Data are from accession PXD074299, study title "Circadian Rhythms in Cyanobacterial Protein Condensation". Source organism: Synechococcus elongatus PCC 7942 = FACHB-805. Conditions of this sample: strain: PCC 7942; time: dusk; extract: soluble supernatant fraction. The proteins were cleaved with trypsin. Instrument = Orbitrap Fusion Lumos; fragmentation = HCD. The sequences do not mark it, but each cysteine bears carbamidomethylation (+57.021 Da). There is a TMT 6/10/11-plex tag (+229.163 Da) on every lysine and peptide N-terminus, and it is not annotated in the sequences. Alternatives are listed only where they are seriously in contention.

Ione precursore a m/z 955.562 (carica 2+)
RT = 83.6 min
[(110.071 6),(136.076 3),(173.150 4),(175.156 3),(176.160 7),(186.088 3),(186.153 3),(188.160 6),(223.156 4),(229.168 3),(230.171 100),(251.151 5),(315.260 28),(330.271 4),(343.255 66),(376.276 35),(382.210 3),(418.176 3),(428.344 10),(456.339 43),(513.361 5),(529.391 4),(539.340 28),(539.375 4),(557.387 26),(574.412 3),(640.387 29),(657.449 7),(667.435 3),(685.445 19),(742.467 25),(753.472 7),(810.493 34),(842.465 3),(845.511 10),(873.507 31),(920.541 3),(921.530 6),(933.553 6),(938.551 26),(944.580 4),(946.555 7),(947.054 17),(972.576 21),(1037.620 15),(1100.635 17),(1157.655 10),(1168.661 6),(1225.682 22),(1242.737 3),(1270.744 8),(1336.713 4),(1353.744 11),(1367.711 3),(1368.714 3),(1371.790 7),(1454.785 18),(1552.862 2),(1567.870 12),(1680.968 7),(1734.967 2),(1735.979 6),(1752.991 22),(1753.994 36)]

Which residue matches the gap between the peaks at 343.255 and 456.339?
Spacing 113.084 -> leucine or isoleucine (L/I), residue mass 113.084.

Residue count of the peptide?
13 amino acid residues.

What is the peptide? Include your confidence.
LLTQGMVQGLTYK
Match confidence: 99%

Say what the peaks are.
136.08 [imm. Y], 186.09 [internal QG], 230.17 [whole tag], 315.26 [a1], 343.26 [b1], 376.28 [y1], 418.18 [internal TQGM], 428.34 [a2], 456.34 [b2], 529.39 [a3], 539.34 [y2], 539.38 [b3-H2O], 557.39 [b3], 640.39 [y3], 657.45 [a4], 667.44 [b4-H2O], 685.45 [b4], 742.47 [b5], 753.47 [y4], 810.49 [y5], 845.51 [a6], 873.51 [b6], 920.54 [y6-H2O], 921.53 [y6-NH3], 938.55 [y6], 944.58 [a7], 946.56 [prec-H2O 2+], 947.05 [prec-NH3 2+], 972.58 [b7], 1037.62 [y7], 1100.64 [b8], 1157.66 [b9], 1168.66 [y8], 1225.68 [y9], 1242.74 [a10], 1270.74 [b10], 1336.71 [y10-NH3], 1353.74 [y10], 1371.79 [b11], 1454.79 [y11], 1567.87 [y12]

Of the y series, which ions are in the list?
y1, y2, y3, y4, y5, y6, y7, y8, y9, y10, y11 and y12.

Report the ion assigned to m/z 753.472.
m/z 753.472 is due to y4, that is, the last 4 residues (LTYK), charge 1+.